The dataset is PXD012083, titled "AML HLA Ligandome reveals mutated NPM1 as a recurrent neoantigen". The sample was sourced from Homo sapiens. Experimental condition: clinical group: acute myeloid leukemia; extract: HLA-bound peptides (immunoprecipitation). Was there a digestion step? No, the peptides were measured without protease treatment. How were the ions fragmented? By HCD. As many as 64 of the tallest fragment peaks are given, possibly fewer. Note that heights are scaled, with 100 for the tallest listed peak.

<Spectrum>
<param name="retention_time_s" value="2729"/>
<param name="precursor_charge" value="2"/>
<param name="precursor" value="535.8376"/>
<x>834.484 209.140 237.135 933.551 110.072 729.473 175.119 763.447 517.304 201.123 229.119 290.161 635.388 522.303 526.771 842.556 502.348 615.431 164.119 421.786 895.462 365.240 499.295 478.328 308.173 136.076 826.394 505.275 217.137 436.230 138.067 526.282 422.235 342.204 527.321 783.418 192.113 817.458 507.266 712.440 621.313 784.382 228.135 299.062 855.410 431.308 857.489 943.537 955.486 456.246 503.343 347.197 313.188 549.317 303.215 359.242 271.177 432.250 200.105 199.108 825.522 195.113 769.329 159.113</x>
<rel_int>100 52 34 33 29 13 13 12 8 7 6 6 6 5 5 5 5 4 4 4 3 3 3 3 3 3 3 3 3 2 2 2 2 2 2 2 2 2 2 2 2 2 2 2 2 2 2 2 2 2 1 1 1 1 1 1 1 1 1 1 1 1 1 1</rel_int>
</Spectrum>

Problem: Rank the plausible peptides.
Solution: DLINLAKKR, 99%

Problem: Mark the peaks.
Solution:
y1: 175.119
a2: 201.123
b2: 229.119
y2: 303.215
b3: 342.204
y6^2: 365.240
y7^2: 421.786
y3: 431.308
b4: 456.246
y8^2: 478.328
y4: 502.348
p-NH3^2: 527.321
y5: 615.431
y6-NH3: 712.440
y6: 729.473
y7-NH3: 825.522
y7: 842.556
Likely interfering peptide: HVAQIYAIR, 2+, precursor 535.81. Ions: b2 237.135, b3 308.173, y3 359.242, b4 436.230, y4 522.303, b5 549.317, y5 635.388, y6 763.447, b7 783.418, y7 834.484, y8 933.551